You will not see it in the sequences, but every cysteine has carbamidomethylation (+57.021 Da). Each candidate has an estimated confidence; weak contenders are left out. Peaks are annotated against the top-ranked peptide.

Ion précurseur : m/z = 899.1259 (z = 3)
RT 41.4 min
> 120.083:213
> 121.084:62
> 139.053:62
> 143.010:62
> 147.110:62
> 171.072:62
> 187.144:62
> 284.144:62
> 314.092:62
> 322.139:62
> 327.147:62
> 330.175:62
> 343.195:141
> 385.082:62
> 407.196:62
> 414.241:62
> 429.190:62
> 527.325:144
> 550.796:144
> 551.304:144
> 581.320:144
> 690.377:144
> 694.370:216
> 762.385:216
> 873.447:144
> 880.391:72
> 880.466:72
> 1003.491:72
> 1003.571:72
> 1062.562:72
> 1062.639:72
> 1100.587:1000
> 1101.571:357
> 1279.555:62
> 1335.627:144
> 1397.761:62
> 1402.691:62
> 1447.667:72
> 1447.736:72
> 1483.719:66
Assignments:
| m/z | ion |
|---|---|
| 147.110 | y1+ |
| 407.196 | y3+ |
| 762.385 | y6+ |
| 1100.587 | y9+ |
| 550.796 | y9++ |
| 1003.491 | y17++ |
| 343.195 | b3+ |
| 527.325 | b5+ |
| 690.377 | b6+ |
| 1335.627 | b12+ |
| 873.447 | b8-H2O+ |
| 187.144 | a2+ |
| 120.083 | immonium F |
Peptide matches: {"TLQLAYNSLESDFLPQLNQIMEK": "90%"}
Mods: none; Formula: C120H191N29O39S; Theoretical neutral mass: 2694.3575 Da; Share of listed intensity explained: 52%; Cleavages seen: 8 of 22; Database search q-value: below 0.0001; Measured neutral mass: 2694.356 Da; Order not fixed by the main ion series: T1-Q3, L4-A5, N7-D12, F13-L14, P15-L17, N18-I20, M21-E22

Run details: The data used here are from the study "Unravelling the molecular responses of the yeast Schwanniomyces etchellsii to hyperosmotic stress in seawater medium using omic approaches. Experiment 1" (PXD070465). Sample details: organism: Schwanniomyces etchellsii; strain: CECT 11406; material: yeast cells. The protein sample was treated with trypsin for digestion. The mass spectrometer was TripleTOF 6600+.